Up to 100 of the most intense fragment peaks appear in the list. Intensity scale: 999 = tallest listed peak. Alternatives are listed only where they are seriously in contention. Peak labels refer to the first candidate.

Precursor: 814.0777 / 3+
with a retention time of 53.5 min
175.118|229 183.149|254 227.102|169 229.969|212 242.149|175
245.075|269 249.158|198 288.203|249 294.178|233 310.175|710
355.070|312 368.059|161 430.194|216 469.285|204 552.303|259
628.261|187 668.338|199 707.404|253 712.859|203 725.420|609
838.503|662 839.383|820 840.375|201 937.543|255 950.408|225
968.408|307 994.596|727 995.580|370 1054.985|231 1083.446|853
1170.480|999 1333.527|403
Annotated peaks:
- y2, 310.18
- y4, 552.30
- y7, 839.38
- y8, 968.41
- y9, 1083.45
- y10, 1170.48
- y11, 1333.53
- b7, 725.42
- b8, 838.50
- b10, 994.60
- y8-H2O, 950.41
- b7-H2O, 707.40
- a2, 183.15
- internal-DE, 245.08
Ranking:
* LPLTQTALVGLYSDEGDDELYK (0.90)
Modified residues: none; Elemental formula: C109H170N24O39; Calculated mass: 2439.2057 Da; Precursor mass error: +2.3 ppm; Bonds covered: 10 of 21; Protein match: Transmembrane protein (TGGT1_225150, A0A125YSI3); Position in protein: 179-200; Order not shown by the fragments: L1-A7, V9-G10, G16-D18, E19-L20, Y21-K22

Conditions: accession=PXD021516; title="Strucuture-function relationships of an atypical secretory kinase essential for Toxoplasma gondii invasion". The biological source of the sample is Toxoplasma gondii GT1. Proteolysis: trypsin. The measurements were made on Q Exactive Plus.